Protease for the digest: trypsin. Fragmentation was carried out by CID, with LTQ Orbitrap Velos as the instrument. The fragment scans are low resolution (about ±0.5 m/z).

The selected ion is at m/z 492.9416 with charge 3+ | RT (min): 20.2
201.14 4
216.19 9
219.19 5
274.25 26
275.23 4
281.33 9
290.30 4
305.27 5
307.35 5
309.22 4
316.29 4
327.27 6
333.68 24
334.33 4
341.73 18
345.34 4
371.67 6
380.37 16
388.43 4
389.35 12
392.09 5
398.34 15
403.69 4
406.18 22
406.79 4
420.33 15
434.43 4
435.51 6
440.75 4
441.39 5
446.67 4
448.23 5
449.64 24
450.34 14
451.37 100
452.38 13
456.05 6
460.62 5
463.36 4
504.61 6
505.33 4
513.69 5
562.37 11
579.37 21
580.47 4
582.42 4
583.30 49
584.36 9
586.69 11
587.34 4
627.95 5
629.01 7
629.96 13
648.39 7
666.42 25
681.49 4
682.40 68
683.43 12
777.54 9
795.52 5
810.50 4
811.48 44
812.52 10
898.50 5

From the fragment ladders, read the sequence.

The neutral mass of the precursor (m/z 492.9416, 3+) is 1475.803 Da.

The y series goes from the C-terminus, and its starting value is water plus a proton (19.018):
y1 451.37: +432.35 = K(+304.21)
y2 579.37: +128.00 = Q
y3 666.42: +87.05 = S
y4 795.52: +129.10 = E
Delta (MH+ - last y): 681.29 = an unread stretch

For the b series, read from the N-terminus and start from a proton (1.007):
b1 420.33: +419.32 = D with the terminal +304.21
b2 583.30: +162.97 = Y
b3 682.40: +99.10 = V
b4 811.48: +129.08 = E
b5 898.50: +87.02 = S
Delta (MH+ - H2O - last b): 560.30 = perhaps K(+304.21) + Q (order unknown)

So the match is (itraq8)-DYVESQK(itraq8), and its mass works out to 1475.808 Da.

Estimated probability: 99%
Explained peaks: {"y1+": 451.37, "y2+": 579.37, "y3+": 666.42, "y3++": 333.68, "y4+": 795.52, "y4++": 398.34, "b1+": 420.33, "b2+": 583.30, "b3+": 682.40, "b3++": 341.73, "b4+": 811.48, "b4++": 406.18, "b5+": 898.50, "b5++": 449.64, "y2-NH3+": 562.37, "y3-H2O+": 648.39, "y4-H2O++": 389.35, "y1+ M+1": 452.38, "y2+ M+1": 580.47, "b2+ M+1": 584.36, "b3+ M+1": 683.43, "b4+ M+1": 812.52}